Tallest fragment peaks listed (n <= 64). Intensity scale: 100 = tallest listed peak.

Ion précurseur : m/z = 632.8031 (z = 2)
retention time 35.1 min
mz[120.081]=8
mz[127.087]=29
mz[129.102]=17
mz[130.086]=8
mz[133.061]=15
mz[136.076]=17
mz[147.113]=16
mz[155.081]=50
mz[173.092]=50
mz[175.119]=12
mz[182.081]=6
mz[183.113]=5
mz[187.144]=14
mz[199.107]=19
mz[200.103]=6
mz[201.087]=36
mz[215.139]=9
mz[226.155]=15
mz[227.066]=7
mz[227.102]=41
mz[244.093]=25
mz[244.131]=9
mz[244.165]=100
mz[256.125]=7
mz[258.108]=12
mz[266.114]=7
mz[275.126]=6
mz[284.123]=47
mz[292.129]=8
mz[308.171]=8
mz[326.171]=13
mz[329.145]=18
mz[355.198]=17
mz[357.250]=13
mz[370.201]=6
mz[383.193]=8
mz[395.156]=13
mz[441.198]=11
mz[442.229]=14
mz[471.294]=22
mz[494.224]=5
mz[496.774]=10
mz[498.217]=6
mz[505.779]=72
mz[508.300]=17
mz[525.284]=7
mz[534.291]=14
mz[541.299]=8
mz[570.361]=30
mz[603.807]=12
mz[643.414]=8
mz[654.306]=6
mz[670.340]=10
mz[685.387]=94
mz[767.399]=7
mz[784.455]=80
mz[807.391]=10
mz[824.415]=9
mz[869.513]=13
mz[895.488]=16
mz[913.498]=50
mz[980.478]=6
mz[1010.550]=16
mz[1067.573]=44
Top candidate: unidentified
Observed mass: 1263.592 Da

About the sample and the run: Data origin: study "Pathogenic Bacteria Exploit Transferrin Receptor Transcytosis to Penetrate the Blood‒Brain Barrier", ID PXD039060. The sample originates from Homo sapiens. The sample: strain: HBMEC (human brain microvascular endothelial cells). Protein cleavage by trypsin. How were the spectra acquired? On Q Exactive HF, using HCD.